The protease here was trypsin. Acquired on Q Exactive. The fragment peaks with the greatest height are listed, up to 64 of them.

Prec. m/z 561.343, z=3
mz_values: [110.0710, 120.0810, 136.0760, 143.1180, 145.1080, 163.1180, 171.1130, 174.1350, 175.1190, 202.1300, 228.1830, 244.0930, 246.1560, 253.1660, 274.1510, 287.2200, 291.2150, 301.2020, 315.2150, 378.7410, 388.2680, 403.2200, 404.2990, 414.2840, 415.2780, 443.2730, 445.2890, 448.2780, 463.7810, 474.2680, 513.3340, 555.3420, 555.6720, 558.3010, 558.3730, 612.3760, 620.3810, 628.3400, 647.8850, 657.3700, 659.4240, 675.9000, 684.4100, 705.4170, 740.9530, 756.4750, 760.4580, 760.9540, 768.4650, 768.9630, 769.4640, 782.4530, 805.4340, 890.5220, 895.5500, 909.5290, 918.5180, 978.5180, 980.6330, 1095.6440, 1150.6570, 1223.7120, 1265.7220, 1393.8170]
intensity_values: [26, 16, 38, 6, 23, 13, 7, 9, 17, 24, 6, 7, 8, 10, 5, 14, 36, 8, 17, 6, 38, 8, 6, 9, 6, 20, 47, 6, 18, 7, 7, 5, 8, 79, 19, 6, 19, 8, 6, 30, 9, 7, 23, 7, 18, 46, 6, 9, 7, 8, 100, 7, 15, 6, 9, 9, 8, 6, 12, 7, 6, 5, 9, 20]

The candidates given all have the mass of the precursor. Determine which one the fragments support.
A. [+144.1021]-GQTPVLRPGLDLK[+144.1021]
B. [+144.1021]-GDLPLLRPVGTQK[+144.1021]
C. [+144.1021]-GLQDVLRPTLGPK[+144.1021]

Result: C, [+144.1021]-GLQDVLRPTLGPK[+144.1021].

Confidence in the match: confident
Interpreted peaks: 143.1180 (internal LG-28), 145.1080 (tag ion), 171.1130 (internal LG), 174.1350 (a1), 202.1300 (b1), 244.0930 (internal QD), 287.2200 (a2), 291.2150 (y1), 315.2150 (b2), 378.7410 (y6^2), 388.2680 (y2), 415.2780 (a3), 443.2730 (b3), 445.2890 (y3), 448.2780 (y7-17^2), 463.7810 (b7^2), 513.3340 (y8^2), 555.3420 (parent-18^3), 555.6720 (parent-17^3), 558.3010 (b4), 558.3730 (y4), 620.3810 (y10^2), 647.8850 (b11^2), 657.3700 (b5), 659.4240 (y5), 675.9000 (y11-17^2), 684.4100 (y11^2), 740.9530 (y12^2), 756.4750 (y6), 895.5500 (y7-17), 909.5290 (b7-17)